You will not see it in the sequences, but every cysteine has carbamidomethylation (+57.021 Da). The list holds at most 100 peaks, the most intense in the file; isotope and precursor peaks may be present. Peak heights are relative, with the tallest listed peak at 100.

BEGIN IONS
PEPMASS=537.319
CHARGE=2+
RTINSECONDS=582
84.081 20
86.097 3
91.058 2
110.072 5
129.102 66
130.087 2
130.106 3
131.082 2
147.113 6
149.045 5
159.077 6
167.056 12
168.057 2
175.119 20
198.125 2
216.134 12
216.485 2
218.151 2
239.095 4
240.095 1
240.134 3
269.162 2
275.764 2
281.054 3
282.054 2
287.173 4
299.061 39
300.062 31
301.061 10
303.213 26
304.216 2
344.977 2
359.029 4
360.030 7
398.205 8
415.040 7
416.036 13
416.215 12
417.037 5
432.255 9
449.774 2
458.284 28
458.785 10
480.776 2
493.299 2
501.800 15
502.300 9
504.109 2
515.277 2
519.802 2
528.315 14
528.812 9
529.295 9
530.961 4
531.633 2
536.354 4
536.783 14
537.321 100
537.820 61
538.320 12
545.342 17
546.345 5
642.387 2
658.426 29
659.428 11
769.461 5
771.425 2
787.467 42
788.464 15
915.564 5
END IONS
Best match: ASKELIEKR
Estimated probability: 99%
Runners-up: none
Mods: none
Chemical formula: C46H84N14O15
Monoisotopic mass: 1072.6241 Da
Explained intensity: 66%
Cleavages seen: 8 of 8
Protein's organism: Nasonia vitripennis
Matched peaks:
m/z 537.321: prec++
m/z 537.820: prec++ M+1
m/z 787.467: y6+
m/z 658.426: y5+
m/z 458.284: y7++
m/z 303.213: y2+
m/z 175.119: y1+
m/z 84.081: immonium K-NH3
m/z 545.342: y4+
m/z 788.464: y6+ M+1
m/z 501.800: y8++
m/z 528.315: prec-H2O++
m/z 216.134: internal SK
m/z 416.215: b4+
m/z 538.320: prec++ M+2
m/z 659.428: y5+ M+1
m/z 458.785: y7++ M+1
m/z 502.300: y8++ M+1
m/z 432.255: y3+
m/z 529.295: b5+
m/z 528.812: prec-H2O++ M+1
m/z 398.205: b4-H2O+
m/z 159.077: b2+
m/z 915.564: y7+
m/z 769.461: y6-H2O+
m/z 546.345: y4+ M+1
m/z 287.173: b3+
m/z 86.097: immonium L/I
m/z 304.216: y2+ M+1
m/z 449.774: y7-NH3++
m/z 198.125: internal SK-H2O
m/z 771.425: b7+
m/z 131.082: a2+
m/z 642.387: b6+
m/z 269.162: b3-H2O+

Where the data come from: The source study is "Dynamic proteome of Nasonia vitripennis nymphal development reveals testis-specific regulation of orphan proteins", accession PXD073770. organism=Nasonia vitripennis. The digest was prepared with trypsin. Tandem mass spectra were obtained on Q Exactive HF.